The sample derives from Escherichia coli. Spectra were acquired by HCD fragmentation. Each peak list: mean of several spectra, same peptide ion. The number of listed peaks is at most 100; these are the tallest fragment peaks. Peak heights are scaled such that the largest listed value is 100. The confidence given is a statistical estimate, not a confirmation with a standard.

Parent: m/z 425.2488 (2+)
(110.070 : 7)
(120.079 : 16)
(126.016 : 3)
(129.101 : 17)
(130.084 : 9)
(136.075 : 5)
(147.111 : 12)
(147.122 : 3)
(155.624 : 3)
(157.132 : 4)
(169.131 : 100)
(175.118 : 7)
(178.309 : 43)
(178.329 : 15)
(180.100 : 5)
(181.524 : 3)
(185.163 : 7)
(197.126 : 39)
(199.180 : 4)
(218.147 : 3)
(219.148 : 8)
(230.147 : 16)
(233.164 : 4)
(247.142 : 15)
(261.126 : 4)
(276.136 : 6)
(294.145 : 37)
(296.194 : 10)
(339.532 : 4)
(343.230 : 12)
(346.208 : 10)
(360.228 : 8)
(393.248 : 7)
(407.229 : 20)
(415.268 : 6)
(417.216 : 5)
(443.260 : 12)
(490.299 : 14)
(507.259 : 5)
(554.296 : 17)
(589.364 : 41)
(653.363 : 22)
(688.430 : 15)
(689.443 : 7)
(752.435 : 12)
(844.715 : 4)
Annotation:
  147.111 y1
  294.145 y2
  407.229 y3
  554.296 y4
  653.363 y5
  752.435 y6
  197.126 b2
  296.194 b3
  443.260 b4
  129.101 y1-18
  130.084 y1-17
  230.147 y2-64
  276.136 y2-18
  343.230 y3-64
  490.299 y4-64
  589.364 y5-64
  688.430 y6-64
  169.131 a2
  415.268 a4
  393.248 parent-64(2+)
  219.148 internal VF-28
  247.142 internal VF
  261.126 internal IM[Oxidation]
  346.208 internal VVF
  360.228 internal VFI
  507.259 internal VFIM[Oxidation]
  120.079 immonium F
  689.443 y6-64 M+1
Best hit: PVVFIM[Oxidation]K
Certainty: 99%
Elemental formula: C41H68N8O9S; Organism: Escherichia coli; Order not shown by the fragments: none